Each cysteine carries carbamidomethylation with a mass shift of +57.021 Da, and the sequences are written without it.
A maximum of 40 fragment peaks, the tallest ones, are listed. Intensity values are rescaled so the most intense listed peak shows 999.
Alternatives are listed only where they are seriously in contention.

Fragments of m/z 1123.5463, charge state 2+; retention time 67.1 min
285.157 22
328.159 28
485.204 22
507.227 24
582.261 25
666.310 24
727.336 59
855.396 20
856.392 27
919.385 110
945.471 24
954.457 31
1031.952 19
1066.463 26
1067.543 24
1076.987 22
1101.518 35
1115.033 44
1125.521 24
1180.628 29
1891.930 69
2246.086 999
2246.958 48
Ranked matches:
1. AENAAAAGAAGVIIFNQGNTDDR (prob. 90%)
Formula: C93H148N30O35
Calculated monoisotopic mass: 2245.0723 Da
Explained intensity: 81%
Bond coverage: 6 of 22
Annotated peaks: 2246.086 -> prec, 919.385 -> y8, 727.336 -> b9, 1115.033 -> prec-NH3^2, 954.457 -> b12, 1180.628 -> b14, 328.159 -> int. NAAA, 1066.463 -> y9, 582.261 -> b7-NH3, 1067.543 -> b13, 285.157 -> int. AAAA, 855.396 -> b11

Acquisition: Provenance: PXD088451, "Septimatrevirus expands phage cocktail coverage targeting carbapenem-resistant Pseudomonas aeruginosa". Proteolytic enzyme: trypsin. What were the spectra measured on? timsTOF HT.